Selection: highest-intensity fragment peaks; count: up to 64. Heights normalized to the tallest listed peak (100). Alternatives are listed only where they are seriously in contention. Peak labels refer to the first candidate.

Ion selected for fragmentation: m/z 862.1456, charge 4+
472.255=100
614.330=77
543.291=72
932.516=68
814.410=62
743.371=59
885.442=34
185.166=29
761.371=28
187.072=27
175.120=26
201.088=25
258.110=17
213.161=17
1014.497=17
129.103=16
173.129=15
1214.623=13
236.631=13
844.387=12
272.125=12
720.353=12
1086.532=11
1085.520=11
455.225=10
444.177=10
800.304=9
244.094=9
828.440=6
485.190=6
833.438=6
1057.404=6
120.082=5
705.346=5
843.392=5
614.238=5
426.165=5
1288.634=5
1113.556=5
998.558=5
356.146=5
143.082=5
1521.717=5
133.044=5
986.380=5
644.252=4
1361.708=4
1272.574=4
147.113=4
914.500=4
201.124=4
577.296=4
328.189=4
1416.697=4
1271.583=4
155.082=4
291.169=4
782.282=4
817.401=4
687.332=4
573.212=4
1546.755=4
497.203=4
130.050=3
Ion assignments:
y1: 175.120
y4: 472.255
y4²⁺: 236.631
y5: 543.291
y6: 614.330
y7: 743.371
y8: 814.410
y9: 885.442
y10: 1014.497
y11: 1085.520
y13: 1271.583
b2: 213.161
b3: 328.189
b6: 705.346
b7: 833.438
b8: 932.516
b12: 1416.697
y4-NH3: 455.225
b6-H2O: 687.332
b8-H2O: 914.500
a2: 185.166
internal-AA: 143.082
internal-EG: 187.072
internal-EA: 201.088
internal-GEG: 244.094
internal-GEA: 258.110
internal-AEA: 272.125
internal-PEE: 356.146
internal-PEEE: 485.190
internal-PEEEE: 614.238
immonium F: 120.082
y11 iso1: 1086.532
Possible identities:
1) VIDTFEKVPEEEEGEGEAGEGEAEAAEAAPAER 99%
Molecular formula: C144H221N37O61; Calculated monoisotopic mass: 3444.5329 Da; Mass error: +5.9 ppm; Bond coverage: 16 of 32; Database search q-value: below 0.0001; Source protein: Proteasome subunit alpha type-1-A (PAF1, P34066); Protein positions: 231-263; Protein's organism: Arabidopsis thaliana; Measured neutral mass: 3444.553 Da; Stretches of unproven order: V1-I2, T4-E6, P9-E12, E13-E20, G21-E22, P30-E32

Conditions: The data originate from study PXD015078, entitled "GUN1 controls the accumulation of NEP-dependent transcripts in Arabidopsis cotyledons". The biological source of the sample is Arabidopsis thaliana. Experimental condition: strain: Col-0; genotype: wild type; material: seedlings (cotyledons); treatment: lincomycin; time: 6 days after sowing; extract: soluble protein fraction. The digestion used trypsin. For these measurements the instrument was Q Exactive.